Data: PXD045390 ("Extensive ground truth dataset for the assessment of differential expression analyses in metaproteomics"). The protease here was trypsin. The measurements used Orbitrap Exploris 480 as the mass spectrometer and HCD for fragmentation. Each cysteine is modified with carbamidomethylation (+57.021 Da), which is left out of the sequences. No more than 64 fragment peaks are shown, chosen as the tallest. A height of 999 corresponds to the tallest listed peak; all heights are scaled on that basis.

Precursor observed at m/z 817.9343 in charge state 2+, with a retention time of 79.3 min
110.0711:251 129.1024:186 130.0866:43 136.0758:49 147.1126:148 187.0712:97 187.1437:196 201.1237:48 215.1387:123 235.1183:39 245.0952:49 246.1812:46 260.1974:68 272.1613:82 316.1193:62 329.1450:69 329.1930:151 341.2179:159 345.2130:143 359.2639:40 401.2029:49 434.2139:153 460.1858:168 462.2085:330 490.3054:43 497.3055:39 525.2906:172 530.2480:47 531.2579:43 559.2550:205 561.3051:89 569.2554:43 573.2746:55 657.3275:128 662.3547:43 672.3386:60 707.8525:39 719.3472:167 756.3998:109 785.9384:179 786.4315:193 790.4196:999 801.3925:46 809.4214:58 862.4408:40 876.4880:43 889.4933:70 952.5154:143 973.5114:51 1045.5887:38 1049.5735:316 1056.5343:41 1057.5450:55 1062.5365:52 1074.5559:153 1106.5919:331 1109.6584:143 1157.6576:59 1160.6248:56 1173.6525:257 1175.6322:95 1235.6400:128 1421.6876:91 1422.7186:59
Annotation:
| m/z | ion |
|---|---|
| 462.2085 | b5 |
| 1173.6525 | y11 |
| 110.0711 | imm. H |
| 129.1024 | y1-H2O |
| 434.2139 | a5 |
| 1074.5559 | b11 |
| 147.1126 | y1 |
| 1109.6584 | y11-CH4SO |
| 561.3051 | y5 |
| 809.4214 | precursor-NH3^2+ |
| 973.5114 | b10 |
| 246.1812 | y2 |
| 662.3547 | y6 |
| 130.0866 | y1-NH3 |
| 876.4880 | y8 |
| 497.3055 | y5-CH4SO |
First choice: AN(-nh3)GVHPTVTLTPM(ox)AVK
Probability correct: 35%